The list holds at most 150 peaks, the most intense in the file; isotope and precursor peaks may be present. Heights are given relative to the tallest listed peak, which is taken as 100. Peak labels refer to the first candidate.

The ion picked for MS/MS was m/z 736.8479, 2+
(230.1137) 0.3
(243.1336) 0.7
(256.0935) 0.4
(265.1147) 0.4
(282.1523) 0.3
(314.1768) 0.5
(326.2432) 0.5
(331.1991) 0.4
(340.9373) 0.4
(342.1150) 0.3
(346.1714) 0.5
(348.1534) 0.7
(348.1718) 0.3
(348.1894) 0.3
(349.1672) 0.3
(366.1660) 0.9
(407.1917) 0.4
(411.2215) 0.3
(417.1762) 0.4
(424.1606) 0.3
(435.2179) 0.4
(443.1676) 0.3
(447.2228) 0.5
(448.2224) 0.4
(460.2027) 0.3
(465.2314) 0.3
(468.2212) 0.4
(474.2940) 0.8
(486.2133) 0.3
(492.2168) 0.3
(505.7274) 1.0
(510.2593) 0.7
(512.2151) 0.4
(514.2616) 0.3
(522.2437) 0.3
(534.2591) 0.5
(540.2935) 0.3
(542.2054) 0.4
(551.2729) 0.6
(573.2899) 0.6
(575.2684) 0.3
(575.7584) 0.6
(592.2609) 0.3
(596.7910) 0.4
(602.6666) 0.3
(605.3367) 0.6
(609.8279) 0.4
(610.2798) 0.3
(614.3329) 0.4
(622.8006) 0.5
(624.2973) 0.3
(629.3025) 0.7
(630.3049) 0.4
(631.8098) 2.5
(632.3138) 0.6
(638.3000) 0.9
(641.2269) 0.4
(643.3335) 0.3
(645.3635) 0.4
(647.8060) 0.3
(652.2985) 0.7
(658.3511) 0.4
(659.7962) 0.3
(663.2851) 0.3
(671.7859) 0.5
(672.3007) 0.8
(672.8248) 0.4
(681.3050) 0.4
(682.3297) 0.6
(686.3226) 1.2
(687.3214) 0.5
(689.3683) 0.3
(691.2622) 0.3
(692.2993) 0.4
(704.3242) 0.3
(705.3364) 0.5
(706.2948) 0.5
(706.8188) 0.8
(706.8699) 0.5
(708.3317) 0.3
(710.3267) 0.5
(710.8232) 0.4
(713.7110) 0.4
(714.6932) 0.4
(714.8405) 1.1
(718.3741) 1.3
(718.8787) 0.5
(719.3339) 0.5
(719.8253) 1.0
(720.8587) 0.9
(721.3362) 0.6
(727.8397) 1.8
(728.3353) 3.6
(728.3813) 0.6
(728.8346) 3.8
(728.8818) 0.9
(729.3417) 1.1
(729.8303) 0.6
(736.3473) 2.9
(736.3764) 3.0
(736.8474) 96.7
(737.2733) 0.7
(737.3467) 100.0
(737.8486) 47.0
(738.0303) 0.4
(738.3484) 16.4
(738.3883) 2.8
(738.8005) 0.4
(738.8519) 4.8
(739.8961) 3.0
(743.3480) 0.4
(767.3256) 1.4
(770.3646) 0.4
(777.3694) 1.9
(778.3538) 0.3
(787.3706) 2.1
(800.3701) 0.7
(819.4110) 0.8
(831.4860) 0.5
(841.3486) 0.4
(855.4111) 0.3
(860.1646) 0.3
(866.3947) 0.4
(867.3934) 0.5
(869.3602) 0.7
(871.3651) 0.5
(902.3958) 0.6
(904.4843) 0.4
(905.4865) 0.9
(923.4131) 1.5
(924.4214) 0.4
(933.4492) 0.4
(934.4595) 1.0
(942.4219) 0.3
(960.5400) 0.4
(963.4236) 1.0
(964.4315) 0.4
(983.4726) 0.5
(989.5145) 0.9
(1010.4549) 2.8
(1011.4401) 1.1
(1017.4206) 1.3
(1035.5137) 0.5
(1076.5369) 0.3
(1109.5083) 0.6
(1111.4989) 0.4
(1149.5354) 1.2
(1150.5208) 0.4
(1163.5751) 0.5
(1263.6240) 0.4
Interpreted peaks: 346.1714 y3-NH3; 510.2593 y4; 671.7859 y10-NH3++; 686.3226 b5; 687.3214 b5 isotope; 727.8397 parent-H2O++; 728.3353 parent-NH3++; 728.8346 parent-NH3++ isotope; 729.3417 parent-NH3++ 2nd isotope; 736.8474 parent++; 737.3467 parent++ isotope; 737.8486 parent++ 2nd isotope; 738.3484 parent++ 3rd isotope; 787.3706 y6; 800.3701 b6; 902.3958 y7; 963.4236 b7; 964.4315 b7 isotope; 1017.4206 y8
Likeliest peptide: IWRDDNYFTSR - high
PTMs: none
Molecular formula: C66H93N19O20
Monoisotopic mass: 1471.6844 Da
Matched intensity: 76%
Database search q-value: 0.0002
Neutral mass: 1471.681 Da
Stretches of unproven order: I1-R3, F8-R11
Probable co-eluting peptide: YTTVSGVDGFDGTR (2+, m/z 737.84): 265.1147 b2; 366.1660 b3; 465.2314 b4; 652.2985 y6; 767.3256 y7; 866.3947 y8; 923.4131 y9; 1010.4549 y10

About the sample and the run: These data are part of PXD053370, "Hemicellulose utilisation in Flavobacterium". The analysed material came from Flavobacterium sp. F52. The digesting enzyme was trypsin. Spectrometer: Orbitrap Fusion.